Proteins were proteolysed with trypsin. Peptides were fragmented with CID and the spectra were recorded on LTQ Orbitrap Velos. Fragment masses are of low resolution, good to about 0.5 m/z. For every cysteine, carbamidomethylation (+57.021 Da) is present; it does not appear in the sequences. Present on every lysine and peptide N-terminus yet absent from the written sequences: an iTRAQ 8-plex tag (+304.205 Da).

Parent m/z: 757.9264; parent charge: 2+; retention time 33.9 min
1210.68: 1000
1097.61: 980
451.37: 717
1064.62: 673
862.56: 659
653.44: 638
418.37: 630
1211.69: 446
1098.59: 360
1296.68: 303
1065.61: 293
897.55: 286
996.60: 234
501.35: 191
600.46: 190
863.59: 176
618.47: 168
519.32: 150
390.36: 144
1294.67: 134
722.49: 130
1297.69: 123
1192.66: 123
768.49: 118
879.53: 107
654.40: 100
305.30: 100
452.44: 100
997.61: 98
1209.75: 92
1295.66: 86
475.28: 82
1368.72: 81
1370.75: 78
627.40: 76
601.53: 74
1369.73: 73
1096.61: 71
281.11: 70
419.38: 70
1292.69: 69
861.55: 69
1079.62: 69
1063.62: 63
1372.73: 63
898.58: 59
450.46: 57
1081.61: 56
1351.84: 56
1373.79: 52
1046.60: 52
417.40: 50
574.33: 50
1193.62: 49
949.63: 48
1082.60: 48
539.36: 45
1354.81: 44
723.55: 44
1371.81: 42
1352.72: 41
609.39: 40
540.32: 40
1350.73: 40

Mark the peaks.
451.37 -> y1 +K, 653.44 -> y3 +SD, 768.49 -> y4 +D, 897.55 -> y5 +E, 996.60 -> y6 +V, 1097.61 -> y7 +T, 418.37 -> b1 +I, 519.32 -> b2 +T, 618.47 -> b3 +V, 862.56 -> b5 +ED, 949.63 -> b6 +S, 1064.62 -> b7 +D, 879.53 -> y5-H2O, 1079.62 -> y7-H2O, 501.35 -> b2-H2O, 600.46 -> b3-H2O, 1046.60 -> b7-H2O, 390.36 -> a1, 419.38 -> b1 M+1, 452.44 -> y1 M+1, 601.53 -> b3-H2O M+1, 654.40 -> y3 M+1, 863.59 -> b5 M+1, 898.58 -> y5 M+1, 997.61 -> y6 M+1, 1065.61 -> b7 M+1, 1098.59 -> y7 M+1

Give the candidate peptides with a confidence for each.
ITVEDSDK, probability 0.99